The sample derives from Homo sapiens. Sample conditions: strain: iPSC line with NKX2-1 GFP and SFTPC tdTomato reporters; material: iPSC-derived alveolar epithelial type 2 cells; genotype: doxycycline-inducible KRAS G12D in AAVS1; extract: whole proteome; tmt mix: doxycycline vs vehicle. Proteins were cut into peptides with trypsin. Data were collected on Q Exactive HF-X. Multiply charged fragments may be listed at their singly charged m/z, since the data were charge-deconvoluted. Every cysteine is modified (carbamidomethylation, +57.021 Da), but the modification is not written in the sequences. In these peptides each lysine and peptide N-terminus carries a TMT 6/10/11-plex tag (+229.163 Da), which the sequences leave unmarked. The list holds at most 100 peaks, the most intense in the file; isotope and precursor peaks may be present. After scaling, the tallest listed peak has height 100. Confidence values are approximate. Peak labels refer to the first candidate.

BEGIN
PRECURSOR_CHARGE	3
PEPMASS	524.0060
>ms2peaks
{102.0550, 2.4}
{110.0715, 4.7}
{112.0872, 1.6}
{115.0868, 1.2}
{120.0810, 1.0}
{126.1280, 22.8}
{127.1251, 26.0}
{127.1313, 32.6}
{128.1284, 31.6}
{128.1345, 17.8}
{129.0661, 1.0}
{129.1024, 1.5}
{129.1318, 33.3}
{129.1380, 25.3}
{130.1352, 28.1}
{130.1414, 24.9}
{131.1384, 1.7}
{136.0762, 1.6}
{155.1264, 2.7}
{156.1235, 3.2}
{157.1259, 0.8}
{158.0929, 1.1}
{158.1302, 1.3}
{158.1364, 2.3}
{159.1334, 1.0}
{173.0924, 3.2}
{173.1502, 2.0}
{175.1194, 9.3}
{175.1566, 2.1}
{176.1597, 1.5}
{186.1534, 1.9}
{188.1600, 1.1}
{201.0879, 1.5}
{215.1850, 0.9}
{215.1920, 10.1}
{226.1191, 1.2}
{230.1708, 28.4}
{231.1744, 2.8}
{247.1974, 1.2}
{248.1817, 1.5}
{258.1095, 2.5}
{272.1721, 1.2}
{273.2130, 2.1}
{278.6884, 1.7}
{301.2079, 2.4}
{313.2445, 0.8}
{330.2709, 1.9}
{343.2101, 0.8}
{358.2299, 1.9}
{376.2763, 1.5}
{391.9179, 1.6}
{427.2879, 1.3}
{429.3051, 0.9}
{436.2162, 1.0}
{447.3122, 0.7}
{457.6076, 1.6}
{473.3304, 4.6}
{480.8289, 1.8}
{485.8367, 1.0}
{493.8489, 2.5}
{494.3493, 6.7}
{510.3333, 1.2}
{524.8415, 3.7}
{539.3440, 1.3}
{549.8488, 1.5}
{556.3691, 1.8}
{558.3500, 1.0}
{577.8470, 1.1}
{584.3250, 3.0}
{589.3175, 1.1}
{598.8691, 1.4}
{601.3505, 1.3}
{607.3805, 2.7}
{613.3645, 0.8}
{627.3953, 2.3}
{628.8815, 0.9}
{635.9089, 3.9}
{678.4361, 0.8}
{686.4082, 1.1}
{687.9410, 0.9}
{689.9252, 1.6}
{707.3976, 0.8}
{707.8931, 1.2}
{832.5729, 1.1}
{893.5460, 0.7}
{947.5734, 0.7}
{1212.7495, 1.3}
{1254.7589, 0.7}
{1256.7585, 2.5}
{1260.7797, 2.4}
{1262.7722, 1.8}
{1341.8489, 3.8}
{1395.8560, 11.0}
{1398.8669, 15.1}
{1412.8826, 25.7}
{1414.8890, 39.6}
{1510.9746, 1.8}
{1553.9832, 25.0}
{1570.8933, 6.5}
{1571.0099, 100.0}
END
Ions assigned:
| m/z | ion |
|---|---|
| 376.2763 | y1 |
| 473.3304 | y2 |
| 493.8489 | y4++ |
| 301.2079 | b1 |
| 358.2299 | b2 |
| 584.3250 | b4 |
| 273.2130 | a1 |
| 427.2879 | a3 |
| 102.0550 | imm E |
| 112.0872 | imm R-NH3 |
| 230.1708 | tag ion |
| 126.1280 | reporter ion |
| 127.1251 | reporter ion |
| 127.1313 | reporter ion |
| 128.1284 | reporter ion |
| 128.1345 | reporter ion |
| 129.1318 | reporter ion |
| 129.1380 | reporter ion |
| 130.1352 | reporter ion |
| 130.1414 | reporter ion |
| 131.1384 | reporter ion |
| 231.1744 | tag ion isotope |
Match: AGPEKRPK
Posterior probability: 90%
Modified residues: only the fixed ones
Elemental formula: C62[13C]12H127N16[15N]3O17
Theoretical neutral mass: 1568.9971 Da
Backbone bonds with an ion: 5 of 7
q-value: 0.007
Protein's organism: Homo sapiens
Stretches of unproven order: P3-E4, K5-R6